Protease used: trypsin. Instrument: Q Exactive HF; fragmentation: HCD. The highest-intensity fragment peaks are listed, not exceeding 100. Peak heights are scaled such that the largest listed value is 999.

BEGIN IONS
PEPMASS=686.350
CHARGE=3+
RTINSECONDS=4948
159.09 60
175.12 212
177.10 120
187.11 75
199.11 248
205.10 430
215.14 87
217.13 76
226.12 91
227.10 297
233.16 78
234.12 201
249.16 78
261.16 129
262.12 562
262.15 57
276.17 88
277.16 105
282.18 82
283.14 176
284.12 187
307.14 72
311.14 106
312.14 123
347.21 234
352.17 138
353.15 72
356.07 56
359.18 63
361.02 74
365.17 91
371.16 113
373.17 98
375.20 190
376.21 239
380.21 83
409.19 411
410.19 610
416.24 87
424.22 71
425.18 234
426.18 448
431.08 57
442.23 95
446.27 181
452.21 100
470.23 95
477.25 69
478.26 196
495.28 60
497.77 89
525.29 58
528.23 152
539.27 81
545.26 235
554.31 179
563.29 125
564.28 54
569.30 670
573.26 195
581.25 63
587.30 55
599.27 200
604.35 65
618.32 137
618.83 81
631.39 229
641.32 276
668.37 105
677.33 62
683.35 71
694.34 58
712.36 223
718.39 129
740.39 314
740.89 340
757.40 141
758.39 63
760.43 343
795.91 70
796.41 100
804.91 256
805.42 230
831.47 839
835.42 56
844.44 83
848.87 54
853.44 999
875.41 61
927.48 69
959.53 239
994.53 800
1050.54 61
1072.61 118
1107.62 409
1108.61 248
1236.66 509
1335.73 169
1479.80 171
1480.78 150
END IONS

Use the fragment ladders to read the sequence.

The neutral mass of the precursor (m/z 686.350, 3+) is 2056.028 Da.

y series, read from the C-terminus, beginning at water plus a proton (19.018):
y1 175.12: +156.10 = R
y2 276.17: +101.05 = T
y3 347.21: +71.04 = A
y4 446.27: +99.06 = V
y5 631.39: +185.12 = K(+57.02)
y6 760.43: +129.04 = E
y7 831.47: +71.04 = A
y8 994.53: +163.06 = Y
y9 1107.62: +113.09 = L/I
y10 1236.66: +129.04 = E
y11 1335.73: +99.07 = V
y13 1479.80: +144.07 = possibly G + S
Step from the last y ion to MH+: 577.24 = an unassigned stretch

b ladder from the N-terminus, baseline proton = 1.007:
b2 205.10: +204.09 = possibly F + G
b3 352.17: +147.07 = F

Between the cleavages of b 352.17 and y 1479.80, by the precursor mass: 226.07 = an unassigned stretch

Together the steps give [204.09]F[226.07][144.07]VELYAEK[+57.0215]VATR, with each open stretch written as its mass. Any L could be I.

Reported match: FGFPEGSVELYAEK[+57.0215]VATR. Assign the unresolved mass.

The gap of 204.09 is FG, calculated 204.090.
The gap of 226.07 is PE, calculated 226.095.
The gap of 144.07 is GS, calculated 144.053.
The peptide's calculated mass is 2056.027 Da.

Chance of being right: 85%
Marked peaks: 175.12: y1+; 276.17: y2+; 347.21: y3+; 446.27: y4+; 631.39: y5+; 760.43: y6+; 831.47: y7+; 416.24: y7++; 994.53: y8+; 497.77: y8++; 1107.62: y9+; 554.31: y9++; 1236.66: y10+; 618.83: y10++; 1335.73: y11+; 668.37: y11++; 1479.80: y13+; 740.39: y13++; 804.91: y14++; 853.44: y15++; 569.30: y15+++; 618.32: y16+++; 205.10: b2+; 352.17: b3+; 795.91: y14-H2O++; 796.41: y14-NH3++; 844.44: y15-H2O++; 177.10: a2+; 371.16: int. PEGS; 373.17: int. EGSV; 470.23: int. PEGSV; 599.27: int. PEGSVE; 740.89: y13++ isotope